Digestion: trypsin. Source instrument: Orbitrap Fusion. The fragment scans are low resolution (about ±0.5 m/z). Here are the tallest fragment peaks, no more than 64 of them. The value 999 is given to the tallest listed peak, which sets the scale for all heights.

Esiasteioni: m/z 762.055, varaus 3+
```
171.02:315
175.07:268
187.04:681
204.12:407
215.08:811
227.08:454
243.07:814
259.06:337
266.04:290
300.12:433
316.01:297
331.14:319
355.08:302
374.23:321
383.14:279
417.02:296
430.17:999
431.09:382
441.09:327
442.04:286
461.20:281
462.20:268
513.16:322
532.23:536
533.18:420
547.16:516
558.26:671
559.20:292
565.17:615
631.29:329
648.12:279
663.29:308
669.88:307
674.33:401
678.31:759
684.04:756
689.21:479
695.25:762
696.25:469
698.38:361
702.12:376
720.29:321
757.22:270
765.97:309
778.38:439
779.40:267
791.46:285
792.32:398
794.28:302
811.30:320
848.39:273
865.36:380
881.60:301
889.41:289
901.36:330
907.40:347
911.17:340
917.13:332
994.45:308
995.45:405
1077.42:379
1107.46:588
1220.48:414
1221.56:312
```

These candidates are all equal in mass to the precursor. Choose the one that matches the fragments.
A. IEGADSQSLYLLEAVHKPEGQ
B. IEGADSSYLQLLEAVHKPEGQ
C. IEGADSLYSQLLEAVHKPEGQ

A - IEGADSQSLYLLEAVHKPEGQ. Matched b and y ions stand at 13 for A, 11 for B and 11 for C.

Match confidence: 0.99
Fragment annotation: y2 204.12, a2 215.08, b2 243.07, b3 300.12, y3-NH3 316.01, y4 430.17, y4 isotope 431.09, y5 558.26, y5 isotope 559.20, y6 695.25, y14++ 792.32, y7 794.28, y8-NH3 848.39, y8 865.36, b9 901.36, y9 994.45, y10 1107.46, y11 1220.48, y11 isotope 1221.56